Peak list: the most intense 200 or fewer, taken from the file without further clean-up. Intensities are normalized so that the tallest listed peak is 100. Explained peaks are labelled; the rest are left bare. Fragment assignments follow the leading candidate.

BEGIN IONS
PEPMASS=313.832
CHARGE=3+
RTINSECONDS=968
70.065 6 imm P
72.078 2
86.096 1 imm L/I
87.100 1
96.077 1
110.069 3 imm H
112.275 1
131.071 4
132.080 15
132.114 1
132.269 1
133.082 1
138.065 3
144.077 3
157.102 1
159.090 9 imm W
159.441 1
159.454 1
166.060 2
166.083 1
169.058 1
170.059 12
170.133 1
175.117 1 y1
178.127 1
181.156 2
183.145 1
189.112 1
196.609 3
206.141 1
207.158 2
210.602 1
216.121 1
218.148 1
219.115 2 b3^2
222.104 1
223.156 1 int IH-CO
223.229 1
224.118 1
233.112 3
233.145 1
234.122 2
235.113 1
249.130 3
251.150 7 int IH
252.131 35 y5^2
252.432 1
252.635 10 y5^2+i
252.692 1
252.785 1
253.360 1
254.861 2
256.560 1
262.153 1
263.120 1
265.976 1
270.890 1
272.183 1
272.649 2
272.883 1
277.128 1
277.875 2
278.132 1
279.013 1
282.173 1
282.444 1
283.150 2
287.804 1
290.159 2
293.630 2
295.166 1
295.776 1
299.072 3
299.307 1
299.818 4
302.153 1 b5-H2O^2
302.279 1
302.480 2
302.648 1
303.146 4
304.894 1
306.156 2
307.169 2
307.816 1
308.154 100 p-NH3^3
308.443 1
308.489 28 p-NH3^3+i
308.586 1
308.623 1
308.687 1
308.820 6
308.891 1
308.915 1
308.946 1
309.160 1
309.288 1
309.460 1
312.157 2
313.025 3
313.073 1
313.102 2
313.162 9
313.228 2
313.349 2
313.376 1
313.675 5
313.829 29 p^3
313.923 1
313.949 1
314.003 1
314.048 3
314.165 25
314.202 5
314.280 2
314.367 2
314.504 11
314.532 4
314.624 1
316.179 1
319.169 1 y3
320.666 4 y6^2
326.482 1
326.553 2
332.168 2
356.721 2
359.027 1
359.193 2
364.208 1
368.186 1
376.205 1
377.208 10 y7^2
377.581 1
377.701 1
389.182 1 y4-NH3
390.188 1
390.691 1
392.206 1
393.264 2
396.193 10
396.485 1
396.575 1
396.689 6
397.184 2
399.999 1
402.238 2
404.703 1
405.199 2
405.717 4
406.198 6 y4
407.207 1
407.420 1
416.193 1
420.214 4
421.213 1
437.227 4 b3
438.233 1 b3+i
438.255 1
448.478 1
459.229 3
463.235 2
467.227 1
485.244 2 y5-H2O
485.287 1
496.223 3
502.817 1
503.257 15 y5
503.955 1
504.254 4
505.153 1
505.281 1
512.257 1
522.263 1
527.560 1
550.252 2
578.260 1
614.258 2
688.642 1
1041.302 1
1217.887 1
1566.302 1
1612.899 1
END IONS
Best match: WIHPSSGR
Reliability: fairly confident
Modified residues: none
Matched intensity: 49%
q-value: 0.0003
Order taken from the database: S6-G7

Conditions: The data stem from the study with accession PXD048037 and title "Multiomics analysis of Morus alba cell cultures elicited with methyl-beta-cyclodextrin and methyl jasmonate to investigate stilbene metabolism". Derived from Morus alba. The sample: material: suspension culture cells; extract: total protein, phenol extraction, tryptic digest. Enzymatic digestion was performed using trypsin. For these measurements the instrument was 6550 iFunnel Q-TOF LC/MS and fragmentation was done by CID.